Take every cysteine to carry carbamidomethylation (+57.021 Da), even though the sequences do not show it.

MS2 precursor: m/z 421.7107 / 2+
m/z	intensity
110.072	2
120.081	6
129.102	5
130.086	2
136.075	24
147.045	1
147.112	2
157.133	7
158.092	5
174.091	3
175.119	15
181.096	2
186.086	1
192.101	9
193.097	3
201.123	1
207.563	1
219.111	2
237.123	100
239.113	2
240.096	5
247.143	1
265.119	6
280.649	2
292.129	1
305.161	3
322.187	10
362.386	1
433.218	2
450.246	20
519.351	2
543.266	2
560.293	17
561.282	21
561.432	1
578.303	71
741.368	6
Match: TYQQFR
Match confidence: 99%
Also possible: none found
Intensity explained: 84%
Bond coverage: 5 of 5
Protein: Structural maintenance of chromosomes protein 6 (SMC6, Q96SB8)
Protein positions: 929-934
Species: Homo sapiens
Neutral mass: 841.407 Da
Order not shown by the fragments: none
Fragment assignments: imm F = 120.081 | imm Y = 136.075 | y1-NH3+ = 158.092 | y1+ = 175.119 | a2+ = 237.123 | b2+ = 265.119 | int(YQ) = 292.129 | y2-NH3+ = 305.161 | y2+ = 322.187 | y3-NH3+ = 433.218 | y3+ = 450.246 | y4-H2O+ = 560.293 | y4-NH3+ = 561.282 | y4+ = 578.303 | y5+ = 741.368

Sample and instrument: The sample material stems from Homo sapiens. The proteins had been digested by trypsin. Peptides were fragmented with HCD.